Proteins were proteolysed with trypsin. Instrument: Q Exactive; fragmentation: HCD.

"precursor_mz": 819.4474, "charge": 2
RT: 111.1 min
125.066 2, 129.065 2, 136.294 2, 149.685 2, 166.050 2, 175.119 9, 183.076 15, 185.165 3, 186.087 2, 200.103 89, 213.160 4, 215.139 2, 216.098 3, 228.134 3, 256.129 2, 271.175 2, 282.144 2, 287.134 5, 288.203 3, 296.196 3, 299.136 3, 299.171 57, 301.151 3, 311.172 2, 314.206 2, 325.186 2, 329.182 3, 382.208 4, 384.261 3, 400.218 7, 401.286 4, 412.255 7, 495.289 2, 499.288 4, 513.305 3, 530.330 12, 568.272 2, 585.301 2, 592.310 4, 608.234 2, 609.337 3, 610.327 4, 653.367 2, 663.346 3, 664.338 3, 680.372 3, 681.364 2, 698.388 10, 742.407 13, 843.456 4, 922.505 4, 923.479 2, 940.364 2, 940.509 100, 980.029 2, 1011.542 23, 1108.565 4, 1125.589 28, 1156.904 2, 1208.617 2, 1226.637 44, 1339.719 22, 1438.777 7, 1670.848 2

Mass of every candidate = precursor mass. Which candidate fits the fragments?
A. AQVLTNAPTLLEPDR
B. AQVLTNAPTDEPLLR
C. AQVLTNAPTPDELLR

It is C, AQVLTNAPTPDELLR. A count of matched b and y ions gives 14 for A, 16 for B and 18 for C.

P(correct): 0.99
Ions assigned: 940.51 [y_8+] | 200.10 [b_2+] | 299.17 [b_3+] | 1226.64 [y_11+] | 1125.59 [y_10+] | 1011.54 [y_9+] | 1339.72 [y_12+] | 183.08 [b_2-NH3+] | 742.41 [y_6+] | 530.33 [y_4+] | 698.39 [b_7+] | 175.12 [y_1+] | 1438.78 [y_13+] | 400.22 [internal LTNA] | 412.26 [b_4+] | 287.13 [internal TNA] | 1108.57 [b_11+] | 213.16 [internal VL] | 922.51 [y_8-H2O+] | 843.46 [y_7+] | 401.29 [y_3+] | 288.20 [y_2+] | 216.10 [internal TN] | 228.13 [internal QV] | 296.20 [internal VLT-H2O] | 384.26 [y_3-NH3+] | 680.37 [b_7-H2O+] | 609.34 [b_6-H2O+] | 185.17 [internal VL-CO] | 513.31 [b_5+] | 329.18 [internal LTN] | 923.48 [y_8-NH3+] | 314.21 [internal VLT] | 282.14 [b_3-NH3+] | 1208.62 [y_11-H2O+] | 495.29 [b_5-H2O+] | 311.17 [internal LTN-H2O] | 271.18 [a_3+] | 186.09 [internal NA] | 681.36 [b_7-NH3+] | 215.14 [internal LT]